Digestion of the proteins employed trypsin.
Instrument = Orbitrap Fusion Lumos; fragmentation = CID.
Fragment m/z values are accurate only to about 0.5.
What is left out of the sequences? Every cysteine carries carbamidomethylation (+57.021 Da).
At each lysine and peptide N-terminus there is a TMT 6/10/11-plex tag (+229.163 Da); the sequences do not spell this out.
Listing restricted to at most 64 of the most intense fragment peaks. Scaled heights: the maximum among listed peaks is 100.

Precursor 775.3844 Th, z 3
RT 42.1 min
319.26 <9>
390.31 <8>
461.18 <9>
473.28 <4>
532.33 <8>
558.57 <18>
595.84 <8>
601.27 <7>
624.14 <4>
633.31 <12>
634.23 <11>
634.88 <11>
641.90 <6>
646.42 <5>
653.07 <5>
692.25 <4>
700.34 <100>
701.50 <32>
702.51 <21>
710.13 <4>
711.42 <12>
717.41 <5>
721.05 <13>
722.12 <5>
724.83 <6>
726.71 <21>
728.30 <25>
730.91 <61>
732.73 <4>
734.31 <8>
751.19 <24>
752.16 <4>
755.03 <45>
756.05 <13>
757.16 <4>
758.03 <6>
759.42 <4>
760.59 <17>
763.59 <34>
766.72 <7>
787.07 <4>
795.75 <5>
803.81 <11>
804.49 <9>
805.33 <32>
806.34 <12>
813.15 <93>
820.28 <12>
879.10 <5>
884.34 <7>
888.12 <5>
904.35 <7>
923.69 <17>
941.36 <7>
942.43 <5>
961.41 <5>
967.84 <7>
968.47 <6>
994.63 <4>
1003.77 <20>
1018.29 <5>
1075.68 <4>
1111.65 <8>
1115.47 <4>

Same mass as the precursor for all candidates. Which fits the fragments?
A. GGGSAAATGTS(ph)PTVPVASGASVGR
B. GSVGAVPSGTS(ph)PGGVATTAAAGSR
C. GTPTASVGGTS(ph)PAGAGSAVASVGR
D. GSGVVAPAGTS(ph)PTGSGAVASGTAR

The answer is B. The b and y ion matches total 3 for A, 21 for B, 3 for C and 3 for D.

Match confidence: good, 90%
Competing matches: GSVGAVPSGT(ph)SPGGVATTAAAGSR - speculative, 5%
Peak annotations, assuming the first: 319.26 is y(3) | 390.31 is y(4) | 461.18 is y(5) | 473.28 is b(3) | 532.33 is y(6) | 558.57 is y(13) 2+ | 601.27 is b(5) | 633.31 is y(7) | 641.90 is y(14) 2+ | 692.25 is y(15) 2+ | 700.34 is b(6) | 701.50 is b(6) isotope | 721.05 is y(16) 2+ | 734.31 is y(8) | 760.59 is b(15) 2+ | 803.81 is y(18)-H2O 2+ | 805.33 is y(9) | 806.34 is y(9) isotope | 813.15 is y(18) 2+ | 884.34 is b(8) | 904.35 is y(10) | 941.36 is b(9) | 942.43 is b(9) isotope | 961.41 is y(11) | 1003.77 is b(21) 2+ | 1075.68 is b(23) 2+ | 1111.65 is b(11)-H3PO4 | 1115.47 is y(13)